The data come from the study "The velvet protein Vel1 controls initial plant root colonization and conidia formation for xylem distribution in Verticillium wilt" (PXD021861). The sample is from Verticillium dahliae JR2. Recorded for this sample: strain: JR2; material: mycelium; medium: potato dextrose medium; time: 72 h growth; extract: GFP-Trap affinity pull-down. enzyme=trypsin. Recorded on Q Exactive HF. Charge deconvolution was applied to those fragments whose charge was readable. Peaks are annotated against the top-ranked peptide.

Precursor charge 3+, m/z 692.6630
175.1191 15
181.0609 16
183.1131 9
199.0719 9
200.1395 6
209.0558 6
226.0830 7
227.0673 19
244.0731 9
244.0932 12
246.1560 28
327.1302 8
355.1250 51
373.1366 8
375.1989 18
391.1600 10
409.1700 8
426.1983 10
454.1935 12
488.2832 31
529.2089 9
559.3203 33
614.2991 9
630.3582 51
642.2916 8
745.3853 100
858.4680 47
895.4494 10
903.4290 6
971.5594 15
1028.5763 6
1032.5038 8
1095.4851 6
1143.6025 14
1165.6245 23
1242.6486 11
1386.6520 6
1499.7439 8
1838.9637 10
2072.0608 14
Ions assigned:
895.4494 → y9
1032.5038 → y10
1242.6486 → y12
226.0830 → b2-NH3
Proposed peptides:
#1 QNPSMFEPIHGSAFDITGK | 60%
#2 NGDDGQDASSASQSKRPSLR | 10%
More than one sequence is compatible with the scan.
Observed mass: 2074.967 Da